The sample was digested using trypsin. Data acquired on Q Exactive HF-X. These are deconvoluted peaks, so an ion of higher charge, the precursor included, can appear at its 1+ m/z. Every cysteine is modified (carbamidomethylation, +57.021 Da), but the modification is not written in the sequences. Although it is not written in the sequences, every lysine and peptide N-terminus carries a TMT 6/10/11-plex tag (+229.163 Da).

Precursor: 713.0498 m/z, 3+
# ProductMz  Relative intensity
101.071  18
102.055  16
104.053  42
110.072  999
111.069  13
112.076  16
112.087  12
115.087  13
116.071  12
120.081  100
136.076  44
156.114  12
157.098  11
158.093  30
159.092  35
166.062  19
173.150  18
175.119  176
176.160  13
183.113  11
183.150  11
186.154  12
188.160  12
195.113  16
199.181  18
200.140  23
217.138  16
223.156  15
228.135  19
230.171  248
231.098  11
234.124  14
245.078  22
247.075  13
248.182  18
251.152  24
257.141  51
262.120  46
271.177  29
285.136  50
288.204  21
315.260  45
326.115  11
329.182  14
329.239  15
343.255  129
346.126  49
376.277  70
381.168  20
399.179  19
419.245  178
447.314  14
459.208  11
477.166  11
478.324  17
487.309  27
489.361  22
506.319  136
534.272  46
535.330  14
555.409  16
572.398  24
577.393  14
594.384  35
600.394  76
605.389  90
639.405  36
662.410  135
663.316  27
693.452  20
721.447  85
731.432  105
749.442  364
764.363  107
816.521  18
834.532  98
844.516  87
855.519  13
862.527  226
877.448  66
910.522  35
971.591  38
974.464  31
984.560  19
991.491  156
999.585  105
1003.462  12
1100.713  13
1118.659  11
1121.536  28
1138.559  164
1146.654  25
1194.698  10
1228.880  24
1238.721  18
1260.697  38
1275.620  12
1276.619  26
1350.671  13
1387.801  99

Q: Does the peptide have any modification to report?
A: Nope.

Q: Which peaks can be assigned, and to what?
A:
  102.055 immonium E
  104.053 immonium M
  110.072 immonium H
  112.087 immonium R-NH3
  120.081 immonium F
  136.076 immonium Y
  157.098 internal-VG
  158.093 y1-NH3
  175.119 y1
  200.140 internal-NI-CO
  223.156 internal-LH-CO
  228.135 internal-NI
  230.171 tag ion
  231.098 internal-TE
  234.124 internal-FN-CO
  245.078 internal-ED
  247.075 internal-DM
  251.152 internal-LH
  257.141 internal-HF-CO
  262.120 internal-FN
  271.177 y2-NH3
  285.136 internal-HF
  288.204 y2
  315.260 a1
  329.182 internal-NIT
  343.255 b1
  346.126 internal-TED
  399.179 internal-HFN
  419.245 y3
  459.208 internal-ITED
  477.166 internal-TEDM
  478.324 a2
  506.319 b2
  534.272 y4
  577.393 a3
  605.389 b3
  662.410 b4
  663.316 y5
  721.447 a5
  731.432 b5-H2O
  749.442 b5
  764.363 y6
  834.532 a6
  844.516 b6-H2O
  862.527 b6
  877.448 y7
  971.591 a7
  974.464 y8-NH3
  991.491 y8
  999.585 b7
  1118.659 a8
  1121.536 y9-NH3
  1138.559 y9
  1146.654 b8
  1260.697 b9
  1275.620 y10

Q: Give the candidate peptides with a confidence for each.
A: LYVGSLHFNITEDMLR
Conf.: 99%

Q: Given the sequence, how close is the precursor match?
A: Since the calculated m/z is 713.0486, the error works out to +1.6 ppm.

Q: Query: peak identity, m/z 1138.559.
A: The m/z 1138.559 peak is y9, meaning the last 9 residues (FNITEDMLR), charge 1+.

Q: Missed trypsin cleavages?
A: Zero missed sites.